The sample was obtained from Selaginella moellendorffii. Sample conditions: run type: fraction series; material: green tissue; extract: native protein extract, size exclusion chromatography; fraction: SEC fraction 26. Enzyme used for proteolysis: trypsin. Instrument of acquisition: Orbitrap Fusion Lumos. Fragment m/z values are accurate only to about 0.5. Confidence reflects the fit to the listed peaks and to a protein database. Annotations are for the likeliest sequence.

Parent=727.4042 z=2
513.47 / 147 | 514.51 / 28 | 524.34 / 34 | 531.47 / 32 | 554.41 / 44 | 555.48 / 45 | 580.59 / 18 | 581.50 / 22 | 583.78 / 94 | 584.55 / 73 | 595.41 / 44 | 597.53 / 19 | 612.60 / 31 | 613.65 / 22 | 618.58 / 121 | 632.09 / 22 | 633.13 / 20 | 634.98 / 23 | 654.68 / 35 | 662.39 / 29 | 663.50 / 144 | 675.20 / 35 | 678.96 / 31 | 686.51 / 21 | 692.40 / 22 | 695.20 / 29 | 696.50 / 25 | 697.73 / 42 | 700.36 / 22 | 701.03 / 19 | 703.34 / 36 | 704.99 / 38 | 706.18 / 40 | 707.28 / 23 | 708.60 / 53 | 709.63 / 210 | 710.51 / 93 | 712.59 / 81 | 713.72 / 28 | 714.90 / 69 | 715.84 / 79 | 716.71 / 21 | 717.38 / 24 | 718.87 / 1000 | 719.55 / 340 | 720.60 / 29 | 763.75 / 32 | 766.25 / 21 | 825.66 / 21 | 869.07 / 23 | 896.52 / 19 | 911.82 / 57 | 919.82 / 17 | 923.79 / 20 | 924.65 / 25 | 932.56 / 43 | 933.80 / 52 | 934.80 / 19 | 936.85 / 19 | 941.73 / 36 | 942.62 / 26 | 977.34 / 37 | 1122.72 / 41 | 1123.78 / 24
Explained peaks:
513.47: y(4)
612.60: y(5) +V
911.82: y(8) +GEL
663.50: y(12)^2+
941.73: b(9)
712.59: b(7)-17
924.65: b(9)-17
718.87: precursor-18^2+
514.51: y(4) M+1
713.72: b(7)-17 M+1
942.62: b(9) M+1
Sequences that fit:
1. QGVEEGELVPIRK: 0.98
Modifications: none
Molecular formula: C63H108N18O21
Monoisotopic mass: 1452.7936 Da
Error: +0.1 ppm
Share of listed intensity explained: 40%
Backbone bonds with an ion: 4 of 12
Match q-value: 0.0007
Observed mass: 1452.794 Da
Order not shown by the fragments: G2-E5, G6-L8, P10-K13